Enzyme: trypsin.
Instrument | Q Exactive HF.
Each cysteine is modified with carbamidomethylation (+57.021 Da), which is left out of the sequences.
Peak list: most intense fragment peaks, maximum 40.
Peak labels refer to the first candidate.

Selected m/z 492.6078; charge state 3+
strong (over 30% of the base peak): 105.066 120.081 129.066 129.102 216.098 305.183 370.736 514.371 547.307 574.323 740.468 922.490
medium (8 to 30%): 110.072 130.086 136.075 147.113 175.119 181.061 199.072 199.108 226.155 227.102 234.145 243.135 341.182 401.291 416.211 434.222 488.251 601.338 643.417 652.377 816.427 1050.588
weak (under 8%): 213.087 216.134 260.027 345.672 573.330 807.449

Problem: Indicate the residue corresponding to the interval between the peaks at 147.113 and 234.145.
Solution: Spacing 87.032 -> serine (S), residue mass 87.032.

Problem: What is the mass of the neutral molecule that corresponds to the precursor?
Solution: With 1.00728 as the proton mass, (m/z − 1.00728) × 3 = 1474.802 Da.

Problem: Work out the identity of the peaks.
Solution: 120.08 = immonium F, 129.10 = y1-H2O, 130.09 = y1-NH3, 147.11 = y1, 199.07 = b2-NH3, 216.10 = b2, 216.13 = y2-H2O, 226.16 = internal PK, 234.15 = y2, 243.14 = internal LE, 305.18 = y3, 341.18 = internal PKD, 416.21 = y4-H2O, 434.22 = y4, 488.25 = internal PKDF, 547.31 = y5, 574.32 = y10++, 601.34 = internal PKDFI, 816.43 = b7, 922.49 = y8, 1050.59 = y9

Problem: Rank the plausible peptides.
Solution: SQIPKDFILEASK
Match probability: 0.99

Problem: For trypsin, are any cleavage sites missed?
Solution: 1 (after K5).

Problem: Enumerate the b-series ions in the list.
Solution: b2 and b7.

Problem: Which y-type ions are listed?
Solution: y1, y2, y3, y4, y5, y8, y9 and y10.

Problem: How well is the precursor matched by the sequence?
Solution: Calculation gives m/z 492.6083, hence an error of -1.1 ppm.